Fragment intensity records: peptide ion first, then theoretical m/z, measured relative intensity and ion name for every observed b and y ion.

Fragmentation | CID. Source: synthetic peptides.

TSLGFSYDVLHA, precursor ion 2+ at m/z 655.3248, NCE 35
'227.114': 30 y2
'340.198': 70 y3
'359.193': 160 b4
'439.266': 100 y4
'476.232': 20 y8^2
'504.743': 50 y9^2
'506.261': 200 b5
'554.293': 160 y5
'561.285': 769 y10^2
'593.293': 20 b6
'604.801': 30 y11^2
'610.801': 300 b11^2
'717.357': 250 y6
'756.356': 40 b7
'804.389': 999 y7
'871.383': 60 b8
'951.457': 490 y8
'1008.479': 709 y9
'1083.536': 70 b10
'1121.563': 230 y10

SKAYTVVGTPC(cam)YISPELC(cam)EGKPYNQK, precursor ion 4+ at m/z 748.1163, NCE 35
'450.235': 10 b4
'454.248': 20 b9^2
'488.238': 30 y12^3
'517.249': 20 y13^3
'551.282': 10 b5
'609.298': 30 y15^3
'618.806': 20 y10^2
'649.330': 20 y5
'650.351': 70 b6
'662.641': 20 y16^3
'683.327': 10 y11^2
'694.992': 999 y17^3
'720.863': 30 b13^2
'728.675': 20 y18^3
'731.853': 130 y12^2
'775.369': 260 y13^2
'781.045': 50 b21^3
'806.441': 20 b8
'831.911': 220 y14^2
'907.488': 150 b9
'913.443': 180 y15^2
'993.458': 120 y16^2
'1041.985': 220 y17^2
'1121.019': 30 y19^2

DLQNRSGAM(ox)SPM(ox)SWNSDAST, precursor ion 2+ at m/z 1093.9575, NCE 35
'471.220': 20 b4
'627.321': 80 b5
'714.353': 70 b6
'771.374': 50 b7
'842.411': 230 b8
'854.364': 30 b15^2
'867.348': 70 y8
'897.880': 30 b16^2
'915.873': 70 y17^2
'979.902': 70 y18^2
'989.447': 999 b9
'990.912': 440 b18^2
'1014.383': 50 y9
'1036.444': 30 y19^2
'1076.479': 100 b10
'1198.468': 659 y11
'1320.567': 80 b12
'1345.504': 110 y12
'1416.541': 30 y13
'1473.562': 40 y14
'1560.594': 50 y15
'1707.721': 30 b15
'1716.695': 20 y16
'1830.738': 10 y17

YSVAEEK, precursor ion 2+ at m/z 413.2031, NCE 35
'147.113': 30 y1
'251.103': 460 b2
'276.155': 80 y2
'288.155': 50 y5^2
'331.671': 240 y6^2
'350.171': 40 b3
'405.198': 380 y3
'421.208': 10 b4
'476.235': 460 y4
'550.251': 30 b5
'575.304': 999 y5
'662.336': 280 y6
'679.293': 30 b6

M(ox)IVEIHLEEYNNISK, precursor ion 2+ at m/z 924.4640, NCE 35
'360.195': 148 b3
'461.272': 111 y4
'489.238': 185 b4
'575.315': 111 y5
'602.322': 111 b5
'623.807': 74 y10^2
'680.349': 74 y11^2
'694.332': 37 b11^2
'738.378': 222 y6
'739.381': 370 b6
'744.870': 74 y12^2
'751.353': 111 b12^2
'794.404': 481 y13^2
'807.895': 111 b13^2
'850.946': 74 y14^2
'851.411': 111 b14^2
'852.465': 296 b7
'867.421': 259 y7
'981.507': 222 b8
'996.463': 481 y8
'1109.547': 481 y9
'1110.550': 518 b9
'1246.606': 999 y10
'1273.613': 111 b10
'1359.690': 296 y11
'1488.733': 185 y12
'1501.699': 37 b12
'1587.801': 74 y13
'1614.783': 148 b13

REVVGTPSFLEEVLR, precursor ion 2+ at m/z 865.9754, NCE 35
'286.151': 71 b2
'288.203': 71 y2
'370.208': 71 b7^2
'385.219': 143 b3
'387.271': 500 y3
'484.288': 214 b4
'487.259': 36 b9^2
'516.314': 749 y4
'541.309': 107 b5
'543.801': 178 b10^2
'545.301': 143 y9^2
'595.824': 36 y10^2
'608.322': 178 b11^2
'624.335': 214 y11^2
'642.357': 678 b6
'645.357': 107 y5
'672.843': 143 b12^2
'673.869': 71 y12^2
'722.378': 250 b13^2
'723.404': 71 y13^2
'739.410': 214 b7
'758.441': 250 y6
'778.920': 143 b14^2
'787.925': 107 y14^2
'826.442': 500 b8
'905.509': 107 y7
'973.510': 321 b9
'992.541': 107 y8
'1086.594': 250 b10
'1089.594': 749 y9
'1190.642': 214 y10
'1215.637': 999 b11
'1247.663': 464 y11
'1344.679': 892 b12
'1346.731': 428 y12
'1443.748': 321 b13
'1445.800': 464 y13
'1556.832': 571 b14
'1574.842': 535 y14

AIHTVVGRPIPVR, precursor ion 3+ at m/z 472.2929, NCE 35
'175.119': 51 y1
'185.128': 51 b2
'322.187': 179 b3
'371.240': 26 y3
'397.753': 77 y7^2
'417.751': 205 b8^2
'423.235': 51 b4
'447.288': 231 y8^2
'466.277': 51 b9^2
'496.822': 205 y9^2
'522.303': 51 b5
'547.346': 743 y10^2
'581.377': 179 y5
'615.875': 999 y11^2
'621.372': 51 b6

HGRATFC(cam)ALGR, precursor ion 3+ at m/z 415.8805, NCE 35
'173.116': 10 y3^2
'175.119': 50 y1
'176.098': 60 b3^2
'195.088': 10 b2
'232.140': 60 y2
'262.140': 30 b5^2
'288.650': 40 y5^2
'335.675': 70 b6^2
'345.224': 160 y3
'351.189': 20 b3
'362.184': 20 y6^2
'451.208': 110 b8^2
'507.751': 70 b9^2
'523.274': 30 b5
'526.277': 40 y9^2
'536.261': 40 b10^2
'554.788': 999 y10^2
'576.292': 170 y5
'670.342': 30 b6
'723.361': 20 y6
'901.410': 10 b8

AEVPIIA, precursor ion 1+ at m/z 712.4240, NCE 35
'397.208': 10 b4
'413.276': 789 y4
'510.292': 160 b5
'512.344': 70 y5
'623.376': 999 b6

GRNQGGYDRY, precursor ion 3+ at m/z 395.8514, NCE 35
'164.590': 10 b3^2
'182.081': 40 y1
'214.130': 50 b2
'227.108': 30 y3^2
'228.619': 70 b4^2
'257.130': 190 b5^2
'285.641': 210 b6^2
'308.640': 529 y4^2
'328.173': 110 b3
'337.151': 260 y5^2
'338.182': 130 y2
'365.661': 250 y6^2
'367.172': 350 b7^2
'424.686': 40 b8^2
'429.691': 30 y7^2
'453.209': 999 y3
'456.231': 150 b4
'486.712': 30 y8^2
'502.736': 120 b9^2
'513.253': 150 b5
'570.274': 160 b6
'616.273': 619 y4
'673.294': 440 y5
'730.315': 120 y6

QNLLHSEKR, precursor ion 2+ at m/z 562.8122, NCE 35
'175.119': 120 y1
'243.109': 60 b2
'260.148': 80 y4^2
'303.214': 120 y2
'328.677': 40 y5^2
'347.188': 20 b6^2
'356.193': 80 b3
'385.219': 170 y6^2
'411.709': 40 b7^2
'432.257': 150 y3
'441.761': 210 y7^2
'469.277': 370 b4
'475.756': 180 b8^2
'498.783': 999 y8^2
'519.289': 220 y4
'606.336': 40 b5
'656.347': 160 y5
'693.368': 50 b6
'769.432': 90 y6
'822.410': 30 b7
'882.516': 120 y7
'950.505': 110 b8
'996.559': 110 y8

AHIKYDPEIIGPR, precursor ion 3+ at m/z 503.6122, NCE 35
'175.119': 110 y1
'221.642': 80 y4^2
'272.172': 90 y2
'278.184': 90 y5^2
'307.176': 40 b5^2
'322.187': 40 b3
'329.193': 769 y3
'364.690': 420 b6^2
'391.232': 999 y7^2
'413.216': 80 b7^2
'442.277': 889 y4
'448.745': 70 y8^2
'450.282': 120 b4
'477.738': 779 b8^2
'530.277': 100 y9^2
'534.280': 949 b9^2
'555.361': 420 y5
'590.822': 470 b10^2
'594.325': 20 y10^2
'613.346': 90 b5
'619.332': 150 b11^2
'650.867': 30 y11^2
'667.859': 40 b12^2
'684.404': 80 y6
'719.396': 30 y12^2
'728.373': 669 b6
'781.457': 230 y7
'896.484': 30 y8
'954.468': 200 b8
'1067.552': 120 b9

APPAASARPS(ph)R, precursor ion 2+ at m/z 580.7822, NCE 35
'169.097': 60 b2
'175.119': 40 y1
'266.150': 120 b3
'337.187': 110 b4
'342.117': 50 y2
'377.174': 40 y6^2
'408.224': 180 b5
'410.227': 10 b9^2
'412.692': 10 y7^2
'439.170': 290 y3
'448.211': 929 y8^2
'493.726': 80 b10^2
'495.256': 110 b6
'496.737': 999 y9^2
'545.264': 539 y10^2
'566.293': 400 b7
'595.271': 160 y4
'666.308': 170 y5
'722.394': 629 b8
'753.340': 300 y6
'819.447': 80 b9
'824.377': 150 y7
'895.415': 140 y8
'986.445': 30 b10
'992.467': 519 y9